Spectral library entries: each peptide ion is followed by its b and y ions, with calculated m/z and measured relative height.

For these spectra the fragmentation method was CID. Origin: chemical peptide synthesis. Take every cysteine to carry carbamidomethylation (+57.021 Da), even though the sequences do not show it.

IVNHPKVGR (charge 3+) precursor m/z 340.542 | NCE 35
| 166.108 | 1 | (y3++),
| 175.119 | 3 | (y1),
| 213.160 | 100 | (b2),
| 230.156 | 1 | (y4++),
| 232.140 | 3 | (y2),
| 278.682 | 85 | (y5++),
| 281.161 | 1 | (b5++),
| 327.203 | 4 | (b3),
| 331.209 | 18 | (y3),
| 345.208 | 1 | (b6++),
| 347.211 | 15 | (y6++),
| 394.742 | 1 | (b7++),
| 404.233 | 999 | (y7++),
| 423.253 | 1 | (b8++),
| 453.767 | 529 | (y8++),
| 459.304 | 14 | (y4),
| 464.262 | 21 | (b4),
| 556.357 | 39 | (y5),
| 561.314 | 1 | (b5),
| 689.409 | 1 | (b6),
| 693.415 | 1 | (y6)

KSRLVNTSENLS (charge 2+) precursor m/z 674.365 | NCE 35
| 216.134 | 12 | (b2),
| 219.134 | 12 | (y2),
| 333.177 | 11 | (y3),
| 372.235 | 18 | (b3),
| 400.243 | 8 | (b7++),
| 462.219 | 10 | (y4),
| 485.319 | 32 | (b4),
| 508.280 | 47 | (b9++),
| 549.251 | 30 | (y5),
| 565.302 | 511 | (b10++),
| 584.388 | 138 | (b5),
| 610.318 | 29 | (y11++),
| 621.844 | 999 | (b11++),
| 650.299 | 45 | (y6),
| 698.431 | 91 | (b6),
| 764.342 | 27 | (y7),
| 799.478 | 49 | (b7),
| 863.411 | 56 | (y8),
| 886.510 | 39 | (b8),
| 976.495 | 23 | (y9),
| 1015.553 | 116 | (b9),
| 1129.596 | 40 | (b10),
| 1132.596 | 19 | (y10),
| 1219.628 | 123 | (y11),
| 1242.680 | 2 | (b11)

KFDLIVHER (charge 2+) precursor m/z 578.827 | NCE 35
| 175.119 | 219 | (y1),
| 270.648 | 37 | (y4++),
| 276.171 | 123 | (b2),
| 304.162 | 147 | (y2),
| 309.186 | 2 | (b5++),
| 327.190 | 34 | (y5++),
| 383.732 | 133 | (y6++),
| 391.198 | 196 | (b3),
| 427.250 | 52 | (b7++),
| 441.220 | 505 | (y3),
| 441.246 | 505 | (y7++),
| 504.282 | 221 | (b4),
| 514.780 | 780 | (y8++),
| 540.289 | 999 | (y4),
| 617.366 | 262 | (b5),
| 653.373 | 783 | (y5),
| 716.434 | 175 | (b6),
| 766.457 | 673 | (y6),
| 853.493 | 120 | (b7),
| 881.484 | 876 | (y7),
| 982.536 | 306 | (b8),
| 1028.552 | 912 | (y8)

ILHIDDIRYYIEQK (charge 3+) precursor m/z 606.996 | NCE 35
| 182.621 | 1 | (b3++),
| 227.175 | 25 | (b2),
| 239.163 | 12 | (b4++),
| 259.153 | 5 | (y4++),
| 275.171 | 65 | (y2),
| 340.684 | 2 | (y5++),
| 354.190 | 1 | (b6++),
| 364.234 | 137 | (b3),
| 404.214 | 6 | (y3),
| 410.732 | 3 | (b7++),
| 422.216 | 3 | (y6++),
| 477.318 | 49 | (b4),
| 488.782 | 15 | (b8++),
| 500.267 | 12 | (y7++),
| 517.298 | 9 | (y4),
| 592.345 | 32 | (b5),
| 614.322 | 31 | (y9++),
| 651.846 | 31 | (b10++),
| 671.836 | 97 | (y10++),
| 680.361 | 10 | (y5),
| 707.372 | 999 | (b6),
| 708.388 | 400 | (b11++),
| 728.378 | 273 | (y11++),
| 772.909 | 305 | (b12++),
| 796.907 | 912 | (y12++),
| 820.456 | 8 | (b7),
| 836.938 | 52 | (b13++),
| 843.425 | 16 | (y6),
| 853.449 | 61 | (y13++),
| 976.557 | 4 | (b8),
| 999.526 | 1 | (y7),
| 1112.610 | 5 | (y8),
| 1139.621 | 2 | (b9),
| 1227.637 | 2 | (y9),
| 1302.684 | 4 | (b10),
| 1342.664 | 4 | (y10),
| 1415.768 | 2 | (b11),
| 1455.748 | 1 | (y11),
| 1544.811 | 1 | (b12)

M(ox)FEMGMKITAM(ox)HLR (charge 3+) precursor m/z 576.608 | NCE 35
| 175.119 | 48 | (y1),
| 213.135 | 14 | (y3++),
| 288.203 | 28 | (y2),
| 295.111 | 112 | (b2),
| 322.171 | 26 | (y5++),
| 372.695 | 71 | (y6++),
| 424.154 | 127 | (b3),
| 425.262 | 76 | (y3),
| 429.237 | 98 | (y7++),
| 436.179 | 31 | (b7++),
| 492.721 | 95 | (b8++),
| 493.284 | 62 | (y8++),
| 543.245 | 205 | (b9++),
| 555.194 | 999 | (b4),
| 572.297 | 13 | (y4),
| 587.315 | 159 | (y10++),
| 612.216 | 42 | (b5),
| 643.334 | 74 | (y5),
| 652.835 | 480 | (y11++),
| 717.357 | 865 | (y12++),
| 720.811 | 82 | (b12++),
| 743.256 | 267 | (b6),
| 744.382 | 200 | (y6),
| 777.353 | 80 | (b13++),
| 790.891 | 186 | (y13++),
| 857.466 | 45 | (y7),
| 871.351 | 21 | (b7),
| 984.435 | 9 | (b8),
| 985.561 | 15 | (y8),
| 1085.483 | 4 | (b9),
| 1116.602 | 1 | (y9),
| 1303.555 | 1 | (b11)

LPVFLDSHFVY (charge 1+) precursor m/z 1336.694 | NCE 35
| 457.281 | 11 | (b4),
| 565.277 | 20 | (y4),
| 570.365 | 6 | (b5),
| 652.309 | 26 | (y5),
| 685.392 | 44 | (b6),
| 767.336 | 26 | (y6),
| 772.424 | 14 | (b7),
| 880.420 | 18 | (y7),
| 909.483 | 199 | (b8),
| 1027.488 | 79 | (y8),
| 1056.551 | 653 | (b9),
| 1126.557 | 31 | (y9),
| 1155.620 | 999 | (b10),
| 1223.609 | 18 | (y10)

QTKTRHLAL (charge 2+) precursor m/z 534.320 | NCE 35
| 203.139 | 49 | (y2),
| 230.114 | 48 | (b2),
| 230.132 | 48 | (b4++),
| 305.195 | 2 | (y5++),
| 308.182 | 2 | (b5++),
| 316.223 | 51 | (y3),
| 355.719 | 16 | (y6++),
| 358.208 | 15 | (b3),
| 376.712 | 22 | (b6++),
| 419.767 | 304 | (y7++),
| 433.254 | 494 | (b7++),
| 453.282 | 125 | (y4),
| 468.772 | 999 | (b8++),
| 470.290 | 198 | (y8++),
| 609.383 | 105 | (y5),
| 615.357 | 77 | (b5),
| 710.431 | 221 | (y6),
| 752.416 | 88 | (b6),
| 838.526 | 277 | (y7),
| 865.500 | 21 | (b7),
| 936.537 | 7 | (b8),
| 939.573 | 16 | (y8)

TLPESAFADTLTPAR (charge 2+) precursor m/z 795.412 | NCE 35
| 246.156 | 2 | (y2),
| 312.192 | 2 | (b3),
| 343.209 | 93 | (y3),
| 387.211 | 2 | (y7++),
| 441.234 | 6 | (b4),
| 444.257 | 126 | (y4),
| 496.264 | 1 | (y9++),
| 528.266 | 6 | (b5),
| 557.341 | 17 | (y5),
| 575.299 | 2 | (y11++),
| 599.304 | 27 | (b6),
| 639.820 | 1 | (y12++),
| 658.388 | 29 | (y6),
| 688.346 | 999 | (y13++),
| 744.888 | 5 | (y14++),
| 746.372 | 24 | (b7),
| 773.415 | 65 | (y7),
| 817.409 | 12 | (b8),
| 844.452 | 50 | (y8),
| 932.436 | 28 | (b9),
| 991.521 | 74 | (y9),
| 1033.484 | 45 | (b10),
| 1062.558 | 18 | (y10),
| 1146.568 | 68 | (b11),
| 1149.590 | 24 | (y11),
| 1247.615 | 84 | (b12),
| 1278.632 | 3 | (y12),
| 1344.668 | 2 | (b13),
| 1375.685 | 37 | (y13),
| 1415.705 | 7 | (b14)

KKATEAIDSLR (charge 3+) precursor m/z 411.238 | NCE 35
| 129.102 | 62 | (b2++),
| 175.119 | 46 | (y1),
| 188.121 | 7 | (y3++),
| 215.145 | 9 | (b4++),
| 245.635 | 28 | (y4++),
| 257.197 | 19 | (b2),
| 279.666 | 18 | (b5++),
| 288.203 | 79 | (y2),
| 302.177 | 158 | (y5++),
| 315.184 | 83 | (b6++),
| 328.234 | 28 | (b3),
| 337.695 | 34 | (y6++),
| 371.727 | 346 | (b7++),
| 375.235 | 246 | (y3),
| 402.217 | 188 | (y7++),
| 429.240 | 116 | (b8++),
| 429.282 | 116 | (b4),
| 488.259 | 22 | (y9++),
| 490.262 | 999 | (y4),
| 529.298 | 42 | (b10++),
| 552.306 | 63 | (y10++),
| 558.325 | 78 | (b5),
| 603.346 | 159 | (y5),
| 629.362 | 123 | (b6),
| 674.383 | 40 | (y6),
| 742.446 | 13 | (b7),
| 803.426 | 3 | (y7),
| 857.473 | 1 | (b8),
| 904.473 | 1 | (y8),
| 975.511 | 1 | (y9)

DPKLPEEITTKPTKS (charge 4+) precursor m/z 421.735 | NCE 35
| 168.100 | 6 | (y3++),
| 171.095 | 17 | (b3++),
| 187.452 | 66 | (y5+++),
| 213.087 | 93 | (b2),
| 216.626 | 69 | (y4++),
| 221.134 | 6 | (y6+++),
| 234.145 | 21 | (y2),
| 254.817 | 24 | (y7+++),
| 276.163 | 90 | (b5++),
| 280.674 | 29 | (y5++),
| 292.511 | 154 | (y8+++),
| 331.198 | 199 | (y6++),
| 335.193 | 49 | (y3),
| 335.526 | 49 | (y9+++),
| 340.684 | 391 | (b6++),
| 341.182 | 291 | (b3),
| 378.540 | 77 | (y10+++),
| 381.721 | 999 | (y7++),
| 405.206 | 673 | (b7++),
| 410.891 | 815 | (y11+++),
| 432.245 | 205 | (y4),
| 438.263 | 753 | (y8++),
| 448.585 | 111 | (y12+++),
| 450.582 | 13 | (b12+++),
| 454.266 | 441 | (b4),
| 461.748 | 68 | (b8++),
| 484.264 | 16 | (b13+++),
| 491.284 | 918 | (y13+++),
| 502.785 | 923 | (y9++),
| 512.271 | 82 | (b9++),
| 523.635 | 170 | (y14+++),
| 551.319 | 87 | (b5),
| 560.340 | 92 | (y5),
| 562.795 | 23 | (b10++),
| 567.306 | 225 | (y10++),
| 615.832 | 179 | (y11++),
| 661.388 | 51 | (y6),
| 672.374 | 49 | (y12++),
| 675.369 | 11 | (b12++),
| 680.361 | 133 | (b6),
| 736.422 | 3 | (y13++),
| 762.436 | 49 | (y7),
| 789.940 | 1 | (b14++),
| 809.404 | 183 | (b7),
| 875.520 | 3 | (y8),
| 922.488 | 5 | (b8),
| 1023.536 | 1 | (b9),
| 1124.583 | 4 | (b10)

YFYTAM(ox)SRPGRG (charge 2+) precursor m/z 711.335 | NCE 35
| 232.140 | 17 | (y2),
| 289.162 | 45 | (y3),
| 311.139 | 371 | (b2),
| 315.178 | 15 | (y6++),
| 386.215 | 999 | (y4),
| 388.695 | 6 | (y7++),
| 424.214 | 25 | (y8++),
| 474.202 | 138 | (b3),
| 518.732 | 15 | (b8++),
| 542.316 | 114 | (y5),
| 556.269 | 126 | (y10++),
| 567.258 | 22 | (b9++),
| 575.250 | 100 | (b4),
| 629.348 | 260 | (y6),
| 629.803 | 260 | (y11++),
| 646.287 | 92 | (b5),
| 673.819 | 468 | (b11++),
| 776.383 | 33 | (y7),
| 793.323 | 14 | (b6),
| 847.420 | 26 | (y8),
| 880.355 | 5 | (b7),
| 948.468 | 13 | (y9),
| 1036.456 | 565 | (b8),
| 1111.531 | 18 | (y10),
| 1190.530 | 11 | (b10)

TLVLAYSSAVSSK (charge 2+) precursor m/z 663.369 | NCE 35
| 215.139 | 139 | (b2),
| 234.145 | 55 | (y2),
| 314.207 | 271 | (b3),
| 321.177 | 483 | (y3),
| 333.177 | 4 | (y7++),
| 420.245 | 218 | (y4),
| 427.292 | 148 | (b4),
| 450.227 | 2 | (y9++),
| 491.282 | 167 | (y5),
| 498.329 | 354 | (b5),
| 506.769 | 9 | (y10++),
| 556.303 | 167 | (y11++),
| 578.314 | 348 | (y6),
| 612.845 | 9 | (y12++),
| 661.392 | 1 | (b6),
| 748.424 | 195 | (b7),
| 828.410 | 999 | (y8),
| 835.456 | 56 | (b8),
| 899.447 | 670 | (y9),
| 906.493 | 129 | (b9),
| 1005.562 | 561 | (b10),
| 1012.531 | 618 | (y10),
| 1092.594 | 118 | (b11),
| 1111.599 | 376 | (y11),
| 1179.626 | 12 | (b12),
| 1224.683 | 1 | (y12)

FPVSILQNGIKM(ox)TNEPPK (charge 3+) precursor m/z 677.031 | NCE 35
| 244.166 | 40 | (y2),
| 245.128 | 96 | (b2),
| 292.656 | 14 | (y5++),
| 341.218 | 168 | (y3),
| 343.179 | 16 | (y6++),
| 344.197 | 71 | (b3),
| 431.229 | 21 | (b4),
| 470.261 | 12 | (y4),
| 480.745 | 43 | (y8++),
| 537.287 | 22 | (y9++),
| 544.313 | 87 | (b5),
| 584.304 | 52 | (y5),
| 599.353 | 18 | (b11++),
| 622.819 | 35 | (y11++),
| 657.397 | 102 | (b6),
| 685.352 | 19 | (y6),
| 686.848 | 28 | (y12++),
| 723.395 | 25 | (b13++),
| 743.390 | 247 | (y13++),
| 780.416 | 20 | (b14++),
| 785.456 | 41 | (b7),
| 799.932 | 112 | (y14++),
| 832.387 | 49 | (y7),
| 843.448 | 999 | (y15++),
| 844.937 | 408 | (b15++),
| 892.982 | 814 | (y16++),
| 893.464 | 814 | (b16++),
| 899.499 | 57 | (b8),
| 941.509 | 115 | (y17++),
| 941.990 | 115 | (b17++),
| 956.520 | 47 | (b9),
| 960.482 | 24 | (y8),
| 1069.604 | 35 | (b10),
| 1073.566 | 3 | (y9),
| 1130.587 | 1 | (y10),
| 1197.699 | 5 | (b11),
| 1244.630 | 6 | (y11),
| 1445.782 | 8 | (b13),
| 1688.868 | 3 | (b15)